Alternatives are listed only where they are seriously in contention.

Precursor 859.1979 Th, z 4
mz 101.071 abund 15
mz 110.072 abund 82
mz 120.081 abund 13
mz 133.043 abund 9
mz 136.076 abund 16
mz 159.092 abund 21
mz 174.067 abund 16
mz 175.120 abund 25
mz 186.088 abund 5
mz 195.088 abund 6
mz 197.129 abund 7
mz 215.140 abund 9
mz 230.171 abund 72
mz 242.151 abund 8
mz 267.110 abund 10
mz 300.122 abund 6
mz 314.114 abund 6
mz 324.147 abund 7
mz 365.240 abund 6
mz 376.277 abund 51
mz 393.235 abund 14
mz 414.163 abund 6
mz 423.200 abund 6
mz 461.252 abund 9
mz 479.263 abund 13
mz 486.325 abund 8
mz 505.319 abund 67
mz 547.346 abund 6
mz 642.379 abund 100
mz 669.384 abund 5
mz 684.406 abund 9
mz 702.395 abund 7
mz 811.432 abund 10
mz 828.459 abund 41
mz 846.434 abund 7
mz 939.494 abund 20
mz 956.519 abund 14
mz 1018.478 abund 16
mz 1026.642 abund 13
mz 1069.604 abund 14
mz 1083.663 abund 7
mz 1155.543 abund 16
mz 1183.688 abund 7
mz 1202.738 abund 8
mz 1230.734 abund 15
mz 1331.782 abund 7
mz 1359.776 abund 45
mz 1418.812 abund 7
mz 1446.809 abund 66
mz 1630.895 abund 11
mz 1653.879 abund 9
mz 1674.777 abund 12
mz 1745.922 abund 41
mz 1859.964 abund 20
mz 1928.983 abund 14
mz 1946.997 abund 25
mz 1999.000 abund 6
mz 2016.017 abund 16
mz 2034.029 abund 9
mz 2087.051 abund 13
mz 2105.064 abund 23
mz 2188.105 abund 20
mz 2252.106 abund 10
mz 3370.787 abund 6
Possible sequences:
1) [+229.1629]-YIYK[+229.1629]GFESPSDNSSAM[+15.9949]LLQWHEK[+229.1629] [99%]
Calculated mass: 3432.7633 Da; Mass error: -0.2 ppm; Intensity explained: 81%; Order taken from the database: I2-Y3, P9-S10
Ion assignments: immonium Q = 101.071, immonium H = 110.072, immonium F = 120.081, immonium Y = 136.076, immonium W = 159.092, tag ion = 230.171, int LQ = 242.151, int HE = 267.110, int PSD = 300.122, int WH = 324.147, a1 = 365.240, y1 = 376.277, b1 = 393.235, int PSDN = 414.163, y2 = 505.319, y3 = 642.379, b3 = 669.384, y4-NH3 = 811.432, y4 = 828.459, y5-NH3 = 939.494, y5 = 956.519, b4 = 1026.642, y6 = 1069.604, b5 = 1083.663, a6 = 1202.738, b6 = 1230.734, a7 = 1331.782, b7 = 1359.776, a8 = 1418.812, b8 = 1446.809, b10 = 1630.895, b11 = 1745.922, b12 = 1859.964, b13-H2O = 1928.983, b13 = 1946.997, b14-H2O = 2016.017, b14 = 2034.029, b15-H2O = 2087.051, b15 = 2105.064, b16-CH4SO = 2188.105, b16 = 2252.106

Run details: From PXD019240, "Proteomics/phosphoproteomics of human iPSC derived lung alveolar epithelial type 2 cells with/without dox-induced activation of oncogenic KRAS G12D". The sample was obtained from Homo sapiens. Sample conditions: strain: iPSC line with NKX2-1 GFP and SFTPC tdTomato reporters; material: iPSC-derived alveolar epithelial type 2 cells; genotype: doxycycline-inducible KRAS G12D in AAVS1; extract: whole proteome; tmt mix: doxycycline vs vehicle. The peptides come from proteins digested with trypsin. Instrument = Q Exactive HF-X. Fragment peaks have been charge-reduced to 1+ wherever their charge could be determined.